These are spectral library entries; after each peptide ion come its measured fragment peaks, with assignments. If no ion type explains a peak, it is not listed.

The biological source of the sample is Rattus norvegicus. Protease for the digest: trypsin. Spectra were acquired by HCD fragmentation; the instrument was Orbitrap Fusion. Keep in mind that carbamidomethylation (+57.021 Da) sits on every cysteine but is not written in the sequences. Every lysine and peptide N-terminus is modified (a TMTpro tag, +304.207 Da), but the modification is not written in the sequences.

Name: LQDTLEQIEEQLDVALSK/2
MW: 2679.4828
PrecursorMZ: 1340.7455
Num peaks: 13
305.2144 75 intact tag
418.2985 59 b1
451.3195 100 y1
538.3517 75 y2
546.3565 33 b2
651.4358 54 y3
661.3838 84 b3
722.4743 53 y4
762.4299 30 b4
821.5440 29 y5
875.5146 57 b5
1004.5591 67 b6
1132.6140 38 b7
Chance of being right: 0.99

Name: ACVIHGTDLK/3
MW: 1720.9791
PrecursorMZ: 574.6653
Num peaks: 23
195.0876 22 int HG
251.1500 6 int IH
305.2142 18 intact tag
376.2513 28 b1
411.1620 15 int HGTD
443.2502 12 b5²⁺
451.3196 46 y1
471.7609 9 b6²⁺
478.7773 7 y6-H2O²⁺
487.7827 17 y6²⁺
508.2868 8 a2
536.2817 79 b2
564.4035 30 y2
579.7979 19 b8²⁺
607.3552 30 a3
635.3500 100 b3
679.4304 14 y3
720.4392 9 a4
748.4339 69 b4
780.4778 12 y4
819.4886 6 y5-H2O
837.4993 38 y5
974.5577 14 y6
Chance of being right: 0.99

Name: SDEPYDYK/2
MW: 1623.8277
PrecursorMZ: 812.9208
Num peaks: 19
305.2143 37 intact tag
364.2511 10 a1
376.1500 18 int PYD
392.2462 34 b1
451.3195 61 y1
507.2729 99 b2
608.3208 22 a3
614.3824 100 y2
636.3151 78 b3
729.4089 30 y3
733.3676 8 b4
868.4368 15 a5
896.4297 10 b5
989.5247 69 y5
1011.4569 71 b6
1100.5552 13 y6-H2O
1118.5675 16 y6
1174.5206 14 b7
1233.5913 8 y7
Chance of being right: 0.99